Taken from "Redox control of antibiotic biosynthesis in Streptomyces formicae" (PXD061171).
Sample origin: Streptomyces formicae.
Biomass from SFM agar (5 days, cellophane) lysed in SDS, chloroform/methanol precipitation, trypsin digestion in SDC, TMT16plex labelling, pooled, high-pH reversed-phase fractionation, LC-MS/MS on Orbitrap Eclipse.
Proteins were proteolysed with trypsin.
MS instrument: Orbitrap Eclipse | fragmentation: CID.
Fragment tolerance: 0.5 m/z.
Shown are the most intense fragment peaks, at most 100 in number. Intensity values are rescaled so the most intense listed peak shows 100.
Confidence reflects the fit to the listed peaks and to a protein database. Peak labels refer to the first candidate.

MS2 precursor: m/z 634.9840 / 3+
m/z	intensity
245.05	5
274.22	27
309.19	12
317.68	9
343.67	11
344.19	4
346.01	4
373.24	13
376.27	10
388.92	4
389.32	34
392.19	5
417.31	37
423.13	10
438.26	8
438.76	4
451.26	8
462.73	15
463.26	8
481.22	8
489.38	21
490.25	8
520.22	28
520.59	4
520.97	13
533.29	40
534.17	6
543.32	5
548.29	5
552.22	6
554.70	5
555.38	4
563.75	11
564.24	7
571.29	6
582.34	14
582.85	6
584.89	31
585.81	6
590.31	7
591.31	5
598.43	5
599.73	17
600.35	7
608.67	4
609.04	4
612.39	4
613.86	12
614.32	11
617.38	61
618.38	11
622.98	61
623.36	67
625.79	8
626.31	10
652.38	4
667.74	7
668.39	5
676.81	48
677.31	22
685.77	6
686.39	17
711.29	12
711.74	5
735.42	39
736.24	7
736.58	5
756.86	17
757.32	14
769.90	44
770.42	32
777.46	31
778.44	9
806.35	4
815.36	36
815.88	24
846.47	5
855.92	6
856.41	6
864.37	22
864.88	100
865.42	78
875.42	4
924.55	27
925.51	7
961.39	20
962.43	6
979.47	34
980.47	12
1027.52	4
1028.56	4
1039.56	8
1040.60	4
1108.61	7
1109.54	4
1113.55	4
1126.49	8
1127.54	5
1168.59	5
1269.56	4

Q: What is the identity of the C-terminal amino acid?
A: R (arginine).

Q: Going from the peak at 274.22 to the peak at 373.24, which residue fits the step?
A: The two peaks differ by 99.02; this matches valine (V), residue mass 99.07.

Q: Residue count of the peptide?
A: 13 residues long.

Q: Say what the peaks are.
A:
274.22: y2 +VR
373.24: y3 +V
533.29: y4 +C[+57.0215]
317.68: y5++ +T
735.42: y6 +T
864.37: y7 +E
979.47: y8 +D
1126.49: y9 +F
563.75: y9++
376.27: b1 +[+304.2071]-A
489.38: b2 +L
617.38: b3 +Q
777.46: b4 +C[+57.0215]
389.32: b4++
924.55: b5 +F
462.73: b5++
1039.56: b6 +D
520.22: b6++
1168.59: b7 +E
584.89: b7++
815.36: b11++
864.88: b12++ +V
846.47: y7-H2O
626.31: b8-H2O++
676.81: b9-H2O++
756.86: b10-H2O++
534.17: y4 isotope
618.38: b3 isotope
736.24: y6 isotope
778.44: b4 isotope
925.51: b5 isotope
980.47: y8 isotope
1040.60: b6 isotope
1127.54: y9 isotope

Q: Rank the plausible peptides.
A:
1) [+304.2071]-ALQC[+57.0215]FDETTC[+57.0215]VVR, 0.99

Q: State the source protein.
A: NADH-quinone oxidoreductase subunit F (nuoF, A0ABY3WH09), residues 333 to 345 (not unique: other genes encoding it, 1).

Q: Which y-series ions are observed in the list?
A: y2, y3, y4, y5, y6, y7, y8 and y9.

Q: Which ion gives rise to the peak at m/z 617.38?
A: Assignment for m/z 617.38: b3, i.e. the first 3 residues (ALQ), charge 1+.

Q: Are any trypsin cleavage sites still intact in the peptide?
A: Zero missed sites.